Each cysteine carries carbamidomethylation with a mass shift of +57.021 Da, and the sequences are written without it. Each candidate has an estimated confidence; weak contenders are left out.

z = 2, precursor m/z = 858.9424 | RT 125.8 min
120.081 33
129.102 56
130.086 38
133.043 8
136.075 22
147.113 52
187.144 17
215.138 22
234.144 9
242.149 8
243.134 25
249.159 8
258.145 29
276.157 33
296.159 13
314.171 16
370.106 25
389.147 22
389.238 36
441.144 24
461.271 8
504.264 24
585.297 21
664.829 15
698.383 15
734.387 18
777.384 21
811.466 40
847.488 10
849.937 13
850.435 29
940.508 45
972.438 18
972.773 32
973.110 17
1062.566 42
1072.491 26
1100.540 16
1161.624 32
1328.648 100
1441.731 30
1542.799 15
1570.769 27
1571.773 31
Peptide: RAVEELLECLDLEK
Conf.: secure
Also possible: n/a
Molecular formula: C73H125N19O26S | Calculated mass: 1715.8764 Da | Share of listed intensity explained: 65% | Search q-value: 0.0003 | From protein: Unconventional myosin-XVIIIa (MYO18A, Q92614) | Organism: Homo sapiens | Stretches of unproven order: R1-E5
Matched peaks: 147.113 [y1 +K], 276.157 [y2 +E], 389.238 [y3 +L], 504.264 [y4 +D], 777.384 [y6 +CL], 585.297 [b5], 698.383 [b6 +L], 811.466 [b7 +L], 940.508 [b8 +E], 1100.540 [b9 +C], 1328.648 [b11 +LD], 664.829 [b11 2+], 1441.731 [b12 +L], 1570.769 [b13 +E], 129.102 [y1-H2O], 130.086 [y1-NH3], 258.145 [y2-H2O], 849.937 [p-H2O 2+], 850.435 [p-NH3 2+], 215.138 [internal-EL-CO], 243.134 [internal-EL], 389.147 [internal-CLD], 133.043 [immonium C(cam)], 1571.773 [b13 isotope]

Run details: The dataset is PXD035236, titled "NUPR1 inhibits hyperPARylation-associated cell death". Sample origin: Homo sapiens. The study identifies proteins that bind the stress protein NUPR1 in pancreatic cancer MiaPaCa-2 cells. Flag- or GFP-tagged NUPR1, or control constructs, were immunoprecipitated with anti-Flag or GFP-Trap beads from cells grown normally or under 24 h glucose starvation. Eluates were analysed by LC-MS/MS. Digestion was done with trypsin. Fragmentation was carried out by HCD, with Q Exactive Plus as the instrument.